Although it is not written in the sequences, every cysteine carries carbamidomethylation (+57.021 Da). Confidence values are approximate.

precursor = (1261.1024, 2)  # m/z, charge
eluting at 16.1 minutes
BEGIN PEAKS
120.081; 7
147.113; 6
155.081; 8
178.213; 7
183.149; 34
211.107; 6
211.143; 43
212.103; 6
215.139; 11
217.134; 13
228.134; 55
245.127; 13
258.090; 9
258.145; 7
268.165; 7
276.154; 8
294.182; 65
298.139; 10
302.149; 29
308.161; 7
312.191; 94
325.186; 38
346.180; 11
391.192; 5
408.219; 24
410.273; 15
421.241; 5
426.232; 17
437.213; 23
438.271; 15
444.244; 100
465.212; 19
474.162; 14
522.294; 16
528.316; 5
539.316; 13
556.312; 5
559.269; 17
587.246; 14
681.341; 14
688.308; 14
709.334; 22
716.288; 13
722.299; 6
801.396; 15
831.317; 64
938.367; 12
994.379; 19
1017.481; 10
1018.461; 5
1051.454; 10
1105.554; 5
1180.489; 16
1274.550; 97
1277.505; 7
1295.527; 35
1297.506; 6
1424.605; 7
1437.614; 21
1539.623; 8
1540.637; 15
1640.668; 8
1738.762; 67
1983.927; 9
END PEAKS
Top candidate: INPLTPFPGFYPCSEIEDPAEK
Estimated confidence: 99%
Other possibilities: none
Modified residues: only the fixed ones
Molecular formula: C116H169N25O36S
Monoisotopic mass: 2520.1883 Da
Error: +0.8 ppm
Matched intensity: 75%
Bonds covered: 14 of 21
Order taken from the database: I1-N2, P6-F7, P8-F10, P12-C13, S14-E15, P19-A20
Marked peaks:
y1	147.113
y2	276.154
y4	444.244
y5	559.269
y6	688.308
y7	801.396
y9	1017.481
y11	1274.550
y12	1437.614
y15	1738.762
b2	228.134
b3	325.186
b4	438.271
b5	539.316
y2-H2O	258.145
y4-H2O	426.232
b2-NH3	211.107
b3-NH3	308.161
b4-NH3	421.241
b5-NH3	522.294
a4	410.273
int PG	155.081
int PL-CO	183.149
int PL	211.143
int NP	212.103
int LT	215.139
int PF-CO	217.134
int PF	245.127
int PC	258.090
int PLT-H2O	294.182
int PAE	298.139
int FPG	302.149
int PLT	312.191
int PGFY	465.212
int PCSE	474.162
int PLTPF	556.312
int PCSEI	587.246
int PFPGFY	709.334
int PCSEIE	716.288
int PGFYPC	722.299
imm. F	120.081

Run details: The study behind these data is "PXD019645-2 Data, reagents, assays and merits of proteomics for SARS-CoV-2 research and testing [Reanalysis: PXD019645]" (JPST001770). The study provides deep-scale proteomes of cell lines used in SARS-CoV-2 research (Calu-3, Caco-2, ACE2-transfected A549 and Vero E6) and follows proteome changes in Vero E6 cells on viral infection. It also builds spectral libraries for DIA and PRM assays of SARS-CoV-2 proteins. Protein digestion was performed with trypsin. Acquisition instrument: Orbitrap Fusion Lumos.